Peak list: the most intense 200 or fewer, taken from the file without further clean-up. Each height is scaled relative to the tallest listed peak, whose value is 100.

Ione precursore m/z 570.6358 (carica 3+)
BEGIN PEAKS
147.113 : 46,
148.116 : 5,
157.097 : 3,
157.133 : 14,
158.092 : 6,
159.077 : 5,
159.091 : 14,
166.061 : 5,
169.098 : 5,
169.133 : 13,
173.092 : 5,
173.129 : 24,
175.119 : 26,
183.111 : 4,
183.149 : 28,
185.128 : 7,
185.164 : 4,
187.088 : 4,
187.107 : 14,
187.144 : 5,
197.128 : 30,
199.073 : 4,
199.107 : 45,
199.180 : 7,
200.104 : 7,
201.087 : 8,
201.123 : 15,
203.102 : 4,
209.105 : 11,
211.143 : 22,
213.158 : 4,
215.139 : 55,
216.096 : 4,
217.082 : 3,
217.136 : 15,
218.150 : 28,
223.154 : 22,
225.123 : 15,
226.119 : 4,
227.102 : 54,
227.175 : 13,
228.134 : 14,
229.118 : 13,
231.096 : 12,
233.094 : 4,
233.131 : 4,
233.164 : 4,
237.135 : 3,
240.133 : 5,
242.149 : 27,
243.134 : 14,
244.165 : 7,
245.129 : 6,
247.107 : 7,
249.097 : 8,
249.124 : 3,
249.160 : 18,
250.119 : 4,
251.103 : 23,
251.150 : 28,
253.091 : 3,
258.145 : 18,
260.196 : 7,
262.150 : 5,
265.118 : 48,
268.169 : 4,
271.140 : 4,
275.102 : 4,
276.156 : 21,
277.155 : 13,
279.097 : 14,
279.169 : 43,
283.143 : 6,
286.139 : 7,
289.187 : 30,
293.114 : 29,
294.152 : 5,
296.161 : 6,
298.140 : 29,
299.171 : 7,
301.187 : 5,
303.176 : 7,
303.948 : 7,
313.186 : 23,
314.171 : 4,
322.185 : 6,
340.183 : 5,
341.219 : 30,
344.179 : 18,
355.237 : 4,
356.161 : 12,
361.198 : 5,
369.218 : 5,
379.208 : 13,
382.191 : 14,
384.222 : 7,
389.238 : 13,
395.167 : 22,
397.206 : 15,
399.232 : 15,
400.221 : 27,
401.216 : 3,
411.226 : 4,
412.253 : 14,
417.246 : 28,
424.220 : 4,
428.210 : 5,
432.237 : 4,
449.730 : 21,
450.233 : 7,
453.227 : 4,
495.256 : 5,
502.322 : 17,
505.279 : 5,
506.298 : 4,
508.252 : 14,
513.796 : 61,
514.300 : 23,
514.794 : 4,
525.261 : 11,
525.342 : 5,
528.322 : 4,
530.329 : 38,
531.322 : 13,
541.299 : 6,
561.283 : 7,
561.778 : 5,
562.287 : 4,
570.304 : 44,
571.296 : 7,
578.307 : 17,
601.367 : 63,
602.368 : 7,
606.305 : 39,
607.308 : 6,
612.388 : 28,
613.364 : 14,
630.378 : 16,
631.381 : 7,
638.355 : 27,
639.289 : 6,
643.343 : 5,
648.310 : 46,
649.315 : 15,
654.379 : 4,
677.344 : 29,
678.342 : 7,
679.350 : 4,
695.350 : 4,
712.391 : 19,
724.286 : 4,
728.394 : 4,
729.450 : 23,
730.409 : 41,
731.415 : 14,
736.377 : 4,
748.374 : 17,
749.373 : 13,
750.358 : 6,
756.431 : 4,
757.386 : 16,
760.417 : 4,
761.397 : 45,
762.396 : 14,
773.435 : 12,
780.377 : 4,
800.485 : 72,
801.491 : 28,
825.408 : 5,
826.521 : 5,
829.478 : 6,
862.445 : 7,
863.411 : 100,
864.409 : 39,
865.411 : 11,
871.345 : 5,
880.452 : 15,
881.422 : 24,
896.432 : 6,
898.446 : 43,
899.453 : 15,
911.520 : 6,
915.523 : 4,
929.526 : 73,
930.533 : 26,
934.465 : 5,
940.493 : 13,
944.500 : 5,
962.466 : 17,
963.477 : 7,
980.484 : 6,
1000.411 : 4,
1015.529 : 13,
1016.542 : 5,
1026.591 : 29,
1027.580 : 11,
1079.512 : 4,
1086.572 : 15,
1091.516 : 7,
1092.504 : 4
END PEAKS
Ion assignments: 863.41 [b8-H2O+], 601.37 [y6+], 215.14 [a2+], 147.11 [y1+], 730.41 [y7+], 606.31 [b5-H2O+], 864.41 [b8-H2O+ iso1], 530.33 [y5+], 289.19 [y3+], 677.34 [b6-H2O+], 417.25 [y4+], 218.15 [y2+], 400.22 [y4-NH3+], 881.42 [b8+], 313.19 [int ALQ], 395.17 [int HAAD], 962.47 [b9-H2O+], 748.37 [b7-H2O+], 225.12 [b2-H2O+], 399.23 [y4-H2O+], 201.12 [y2-NH3+], 1086.57 [y11+], 382.19 [int MLH], 243.13 [b2+], 731.42 [y7+ iso1], 749.37 [b7-H2O+ iso1], 356.16 [b3-H2O+], 865.41 [b8-H2O+ iso2], 602.37 [y6+ iso1], 963.48 [b9-H2O+ iso1], 1091.52 [b10-H2O+], 384.22 [int ALQA], 678.34 [b6-H2O+ iso1], 286.14 [int ADV], 607.31 [b5-H2O+ iso1], 980.48 [b9+], 829.48 [y8+], 296.16 [int EAL-H2O], 322.19 [int LHA], 301.19 [y6++], 944.50 [y9+], 148.12 [y1+ iso1], 679.35 [b6-H2O+ iso2], 453.23 [int MLHA], 271.14 [int QAA], 695.35 [b6+], 314.17 [int EAL]
Possible identities:
1. ELMLHAADVEALQAAK [very strong, 99%]
Modified residues: none; Calculated monoisotopic mass: 1708.8818 Da; Error: +2.2 ppm; Bond coverage: 12 of 15; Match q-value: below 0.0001; Source protein: Nucleoprotein TPR (TPR, P12270); Protein positions: 1085-1100; Organism: Homo sapiens; Precursor neutral mass: 1708.886 Da

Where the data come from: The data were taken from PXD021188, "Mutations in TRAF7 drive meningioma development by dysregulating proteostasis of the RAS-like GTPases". The analysed material came from Homo sapiens. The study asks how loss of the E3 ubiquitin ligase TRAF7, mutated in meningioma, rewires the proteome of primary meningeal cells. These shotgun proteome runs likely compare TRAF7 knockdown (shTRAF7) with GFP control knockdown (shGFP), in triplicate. Experimental condition: material: primary meningeal cells; extract: tryptic digest, total proteome. The peptides come from proteins digested with trypsin. Spectra were acquired on Q Exactive HF.